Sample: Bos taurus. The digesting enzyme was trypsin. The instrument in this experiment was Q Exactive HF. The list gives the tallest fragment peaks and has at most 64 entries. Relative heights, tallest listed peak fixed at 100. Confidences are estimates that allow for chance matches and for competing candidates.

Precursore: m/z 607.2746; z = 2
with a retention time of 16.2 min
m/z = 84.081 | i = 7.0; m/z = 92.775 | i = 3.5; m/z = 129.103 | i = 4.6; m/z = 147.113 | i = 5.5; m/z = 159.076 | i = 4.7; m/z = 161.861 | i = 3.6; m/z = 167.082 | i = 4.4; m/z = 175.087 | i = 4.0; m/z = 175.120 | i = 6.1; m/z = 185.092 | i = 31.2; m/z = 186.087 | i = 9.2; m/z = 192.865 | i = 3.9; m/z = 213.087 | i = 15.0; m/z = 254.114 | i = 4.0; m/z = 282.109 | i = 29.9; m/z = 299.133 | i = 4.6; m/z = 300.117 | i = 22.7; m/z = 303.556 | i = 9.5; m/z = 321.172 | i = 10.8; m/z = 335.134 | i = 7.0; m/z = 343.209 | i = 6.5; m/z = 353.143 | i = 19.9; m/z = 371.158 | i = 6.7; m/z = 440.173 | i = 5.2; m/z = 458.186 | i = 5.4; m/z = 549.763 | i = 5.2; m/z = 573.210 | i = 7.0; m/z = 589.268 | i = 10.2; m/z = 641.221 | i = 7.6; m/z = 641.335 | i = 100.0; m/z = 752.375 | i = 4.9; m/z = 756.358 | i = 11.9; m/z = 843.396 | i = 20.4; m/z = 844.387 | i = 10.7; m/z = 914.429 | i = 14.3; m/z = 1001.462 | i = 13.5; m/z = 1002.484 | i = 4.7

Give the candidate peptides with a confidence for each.
DPSASDPGGSPAR
Confidence: confident, 99%
Alternative assignments: -

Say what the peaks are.
SA internal 159.08
y1 175.12
a2 185.09
b2 213.09
b3-H2O 282.11
PGGS internal 299.13
b3 300.12
y7++ 321.17
y3 343.21
b4-H2O 353.14
b4 371.16
b5-H2O 440.17
b5 458.19
y12++ 549.76
b6 573.21
y7 641.34
y8 756.36
y9 843.40
y10 914.43
y11 1001.46

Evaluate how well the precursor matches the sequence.
theoretical_mz=607.2758; error=-2.0 ppm.